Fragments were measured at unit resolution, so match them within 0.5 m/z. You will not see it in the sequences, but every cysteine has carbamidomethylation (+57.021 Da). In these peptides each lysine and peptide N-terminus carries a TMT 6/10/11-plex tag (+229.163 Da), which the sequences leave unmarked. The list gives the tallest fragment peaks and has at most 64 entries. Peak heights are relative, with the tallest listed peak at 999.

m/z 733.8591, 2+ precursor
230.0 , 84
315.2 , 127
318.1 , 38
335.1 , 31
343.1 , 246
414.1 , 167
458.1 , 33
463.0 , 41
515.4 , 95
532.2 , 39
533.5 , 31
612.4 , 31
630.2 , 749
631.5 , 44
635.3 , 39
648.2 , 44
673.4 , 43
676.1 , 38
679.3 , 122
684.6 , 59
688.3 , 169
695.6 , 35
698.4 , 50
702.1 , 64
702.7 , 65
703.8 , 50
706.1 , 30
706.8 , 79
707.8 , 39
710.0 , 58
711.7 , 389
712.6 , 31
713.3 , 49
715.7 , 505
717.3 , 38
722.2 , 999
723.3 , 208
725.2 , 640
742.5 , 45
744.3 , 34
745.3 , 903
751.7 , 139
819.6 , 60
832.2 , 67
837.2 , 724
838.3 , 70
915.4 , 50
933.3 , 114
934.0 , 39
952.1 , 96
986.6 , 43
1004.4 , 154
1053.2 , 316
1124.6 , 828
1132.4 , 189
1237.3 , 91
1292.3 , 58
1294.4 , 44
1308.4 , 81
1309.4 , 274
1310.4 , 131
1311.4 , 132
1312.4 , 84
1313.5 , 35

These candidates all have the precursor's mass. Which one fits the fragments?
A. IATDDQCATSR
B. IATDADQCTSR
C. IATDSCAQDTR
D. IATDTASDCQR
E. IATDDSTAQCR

E, that is, IATDDSTAQCR.

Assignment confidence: near certain, 99%
Fragment matches: 315.2 -> a1; 335.1 -> y2; 343.1 -> b1; 414.1 -> b2; 463.0 -> y3; 515.4 -> b3; 612.4 -> b4-H2O; 630.2 -> b4; 635.3 -> y5; 717.3 -> a5; 722.2 -> y6; 723.3 -> y6 M+1; 725.2 -> p-H2O++; 745.3 -> b5; 832.2 -> b6; 837.2 -> y7; 838.3 -> y7 M+1; 915.4 -> b7-H2O; 933.3 -> b7; 952.1 -> y8; 1004.4 -> b8; 1053.2 -> y9; 1124.6 -> y10; 1132.4 -> b9; 1292.3 -> b10